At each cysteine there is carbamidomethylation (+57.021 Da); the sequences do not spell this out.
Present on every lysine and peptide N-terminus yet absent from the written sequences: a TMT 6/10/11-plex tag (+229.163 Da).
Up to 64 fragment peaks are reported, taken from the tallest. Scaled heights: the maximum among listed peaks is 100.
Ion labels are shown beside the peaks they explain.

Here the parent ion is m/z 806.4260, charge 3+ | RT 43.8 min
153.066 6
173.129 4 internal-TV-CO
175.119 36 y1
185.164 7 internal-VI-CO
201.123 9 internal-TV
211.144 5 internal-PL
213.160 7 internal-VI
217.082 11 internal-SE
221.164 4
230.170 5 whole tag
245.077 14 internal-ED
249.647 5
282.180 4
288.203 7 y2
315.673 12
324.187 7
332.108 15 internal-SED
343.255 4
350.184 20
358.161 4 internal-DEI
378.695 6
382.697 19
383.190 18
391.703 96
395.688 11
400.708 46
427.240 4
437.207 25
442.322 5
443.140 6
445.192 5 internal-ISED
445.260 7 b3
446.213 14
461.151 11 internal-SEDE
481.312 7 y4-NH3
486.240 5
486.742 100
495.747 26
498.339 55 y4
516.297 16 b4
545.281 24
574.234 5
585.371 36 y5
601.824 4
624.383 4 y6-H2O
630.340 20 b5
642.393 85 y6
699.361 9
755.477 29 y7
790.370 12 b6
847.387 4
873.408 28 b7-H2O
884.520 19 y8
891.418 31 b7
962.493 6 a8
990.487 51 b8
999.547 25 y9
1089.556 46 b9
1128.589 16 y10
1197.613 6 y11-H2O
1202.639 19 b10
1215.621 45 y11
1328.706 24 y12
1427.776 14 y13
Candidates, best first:
* GGTANCTVVISEDEIGSPLIR (confidence 0.99)
Modifications: only the fixed ones
Matched intensity: 60%
Backbone bonds with an ion: 17 of 20
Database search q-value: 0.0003
Organism: Oceanidesulfovibrio marinus

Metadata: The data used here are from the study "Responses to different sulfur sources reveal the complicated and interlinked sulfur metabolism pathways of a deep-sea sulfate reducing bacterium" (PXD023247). Sampled organism(s): Oceanidesulfovibrio marinus. Sample conditions: run type: fraction series; strain: CS1; material: cells. Enzymatic digestion was performed using trypsin. These are HCD spectra acquired on Q Exactive Plus.